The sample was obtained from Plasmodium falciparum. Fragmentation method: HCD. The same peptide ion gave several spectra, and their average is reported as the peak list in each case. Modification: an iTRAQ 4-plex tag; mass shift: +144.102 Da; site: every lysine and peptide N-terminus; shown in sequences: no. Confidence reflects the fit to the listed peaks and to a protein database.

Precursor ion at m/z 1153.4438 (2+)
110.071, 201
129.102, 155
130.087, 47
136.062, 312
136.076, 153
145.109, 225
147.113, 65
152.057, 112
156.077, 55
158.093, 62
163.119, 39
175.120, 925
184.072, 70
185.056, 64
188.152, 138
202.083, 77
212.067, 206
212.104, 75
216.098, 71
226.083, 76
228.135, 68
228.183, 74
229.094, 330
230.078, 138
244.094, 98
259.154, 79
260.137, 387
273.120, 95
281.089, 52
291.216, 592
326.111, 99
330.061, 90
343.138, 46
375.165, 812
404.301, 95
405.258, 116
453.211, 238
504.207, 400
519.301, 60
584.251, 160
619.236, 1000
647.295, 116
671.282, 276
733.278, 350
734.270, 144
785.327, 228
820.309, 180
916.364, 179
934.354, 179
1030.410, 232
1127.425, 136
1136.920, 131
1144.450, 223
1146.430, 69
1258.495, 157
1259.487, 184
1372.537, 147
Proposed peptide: DDEDNSNNNNNMNSMYDR, 99%
Modified residues: only the fixed ones; Molecular formula: C84[13C]3H132N29[15N]O40S2; Explained intensity: 70%; Cleavages seen: 16 of 17; Stretches of unproven order: Y16-D17
Matched peaks: y1 at 175.120 | y3 at 453.211 | y4 at 584.251 | y5 at 671.282 | y6 at 785.327 | y7 at 916.364 | y8 at 1030.410 | y9 at 1144.450 | y10 at 1258.495 | y11 at 1372.537 | b1 at 260.137 | b2 at 375.165 | b3 at 504.207 | b4 at 619.236 | b5 at 733.278 | b6 at 820.309 | b7 at 934.354 | y1-17 at 158.093 | y2-17 at 273.120 | y9-17 at 1127.425 | int NS-18 at 184.072 | int NS at 202.083 | int NN at 229.094 | int DN at 230.078 | int NNN at 343.138 | imm. Y at 136.076 | whole tag at 145.109 | b5 13C at 734.270 | y10 13C at 1259.487